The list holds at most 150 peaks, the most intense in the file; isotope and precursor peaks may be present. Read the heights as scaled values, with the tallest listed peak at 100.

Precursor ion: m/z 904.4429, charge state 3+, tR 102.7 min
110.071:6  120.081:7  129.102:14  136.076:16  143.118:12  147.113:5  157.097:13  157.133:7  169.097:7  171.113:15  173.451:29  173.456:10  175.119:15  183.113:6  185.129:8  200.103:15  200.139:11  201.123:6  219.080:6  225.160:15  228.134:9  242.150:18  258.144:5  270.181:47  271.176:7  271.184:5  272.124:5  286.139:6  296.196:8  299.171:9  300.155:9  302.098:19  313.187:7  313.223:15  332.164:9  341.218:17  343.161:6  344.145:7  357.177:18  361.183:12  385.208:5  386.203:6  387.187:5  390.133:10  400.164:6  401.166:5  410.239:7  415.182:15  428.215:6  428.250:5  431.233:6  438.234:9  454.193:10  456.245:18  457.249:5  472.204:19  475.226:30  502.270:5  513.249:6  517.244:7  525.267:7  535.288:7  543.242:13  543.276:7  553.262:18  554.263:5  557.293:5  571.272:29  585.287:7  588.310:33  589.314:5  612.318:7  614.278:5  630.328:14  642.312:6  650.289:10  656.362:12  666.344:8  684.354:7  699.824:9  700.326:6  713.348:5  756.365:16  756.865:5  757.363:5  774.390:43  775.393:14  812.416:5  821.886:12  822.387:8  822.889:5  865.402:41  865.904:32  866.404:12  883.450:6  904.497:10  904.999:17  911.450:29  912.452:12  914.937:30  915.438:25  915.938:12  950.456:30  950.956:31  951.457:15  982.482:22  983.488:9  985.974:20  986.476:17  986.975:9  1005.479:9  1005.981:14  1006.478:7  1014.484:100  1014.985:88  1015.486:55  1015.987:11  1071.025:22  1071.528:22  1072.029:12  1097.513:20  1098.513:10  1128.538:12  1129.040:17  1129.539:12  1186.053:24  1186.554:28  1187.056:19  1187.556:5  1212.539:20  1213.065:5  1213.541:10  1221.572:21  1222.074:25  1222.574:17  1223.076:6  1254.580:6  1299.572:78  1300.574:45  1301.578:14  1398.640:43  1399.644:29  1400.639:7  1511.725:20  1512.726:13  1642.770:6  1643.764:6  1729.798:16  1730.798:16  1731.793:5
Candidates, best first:
* VGLADDIGAAVSMLVSDDAHWINGER, probability 0.99
Mods: none
Elemental formula: C116H183N33O40S
Observed mass: 2710.307 Da
Fragment ions: [(175.119, "y1"), (361.183, "y3"), (475.226, "y4"), (588.310, "y5"), (774.390, "y6"), (911.450, "y7"), (982.482, "y8"), (1097.513, "y9"), (1212.539, "y10"), (1299.572, "y11"), (650.289, "y11++"), (1398.640, "y12"), (699.824, "y12++"), (1511.725, "y13"), (756.365, "y13++"), (1642.770, "y14"), (821.886, "y14++"), (865.402, "y15++"), (914.937, "y16++"), (950.456, "y17++"), (985.974, "y18++"), (1014.484, "y19++"), (1071.025, "y20++"), (1128.538, "y21++"), (1186.053, "y22++"), (1221.572, "y23++"), (157.097, "b2"), (270.181, "b3"), (341.218, "b4"), (456.245, "b5"), (571.272, "b6"), (684.354, "b7"), (812.416, "b9"), (883.450, "b10"), (1005.479, "y19-H2O++"), (1213.065, "y23-NH3++"), (438.234, "b5-H2O"), (553.262, "b6-H2O"), (666.344, "b7-H2O"), (129.102, "a2"), (313.223, "a4"), (428.250, "a5"), (543.276, "a6"), (656.362, "a7"), (143.118, "int. GL-CO"), (157.133, "int. LA-CO"), (171.113, "int. GL"), (185.129, "int. LA"), (200.103, "int. GAA"), (200.139, "int. IN-CO"), (219.080, "int. SM"), (228.134, "int. IN"), (242.150, "int. GLA"), (258.144, "int. AVS"), (286.139, "int. DIG"), (299.171, "int. GAAV"), (300.155, "int. LAD"), (302.098, "int. ADD"), (313.187, "int. IGAA"), (332.164, "int. SML"), (344.145, "int. DDI"), (357.177, "int. GLAD"), (401.166, "int. DDIG"), (415.182, "int. LADD"), (431.233, "int. VSML"), (110.071, "imm. H"), (271.184, "b3 M+1"), (457.249, "b5 M+1"), (554.263, "b6-H2O M+1"), (589.314, "y5 M+1"), (700.326, "y12++ M+1"), (756.865, "y13++ M+1"), (757.363, "y13++ M+2"), (775.393, "y6 M+1"), (822.387, "y14++ M+1"), (822.889, "y14++ M+2"), (865.904, "y15++ M+1"), (866.404, "y15++ M+2"), (912.452, "y7 M+1"), (915.438, "y16++ M+1"), (915.938, "y16++ M+2"), (950.956, "y17++ M+1"), (951.457, "y17++ M+2"), (983.488, "y8 M+1"), (986.476, "y18++ M+1"), (986.975, "y18++ M+2"), (1005.981, "y19-H2O++ M+1"), (1006.478, "y19-H2O++ M+2"), (1014.985, "y19++ M+1"), (1015.486, "y19++ M+2"), (1015.987, "y19++ M+3"), (1071.528, "y20++ M+1"), (1072.029, "y20++ M+2"), (1098.513, "y9 M+1"), (1129.040, "y21++ M+1"), (1129.539, "y21++ M+2"), (1186.554, "y22++ M+1"), (1187.056, "y22++ M+2"), (1187.556, "y22++ M+3"), (1213.541, "y10 M+1"), (1222.074, "y23++ M+1"), (1222.574, "y23++ M+2"), (1223.076, "y23++ M+3"), (1300.574, "y11 M+1"), (1301.578, "y11 M+2"), (1399.644, "y12 M+1"), (1400.639, "y12 M+2"), (1512.726, "y13 M+1"), (1643.764, "y14 M+1")]

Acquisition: Species in the dataset: Sulfurospirillum multivorans and Sulfurospirillum cavolei NBRC 109482. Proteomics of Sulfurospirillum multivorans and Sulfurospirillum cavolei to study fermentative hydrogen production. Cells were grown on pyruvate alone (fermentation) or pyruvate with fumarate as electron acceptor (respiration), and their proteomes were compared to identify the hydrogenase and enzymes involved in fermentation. Cells lysed by bead mill; crude extract run briefly into SDS gel, band excised, reduced, alkylated, trypsin digested, ZipTip desalted; nano-LC C18 90 min gradient, Orbitrap Fusion DDA with HCD. Conditions of this sample: material: cells; extract: crude extract, short SDS gel cleanup. For digestion, trypsin was used. Run on Orbitrap Fusion, fragmented with HCD.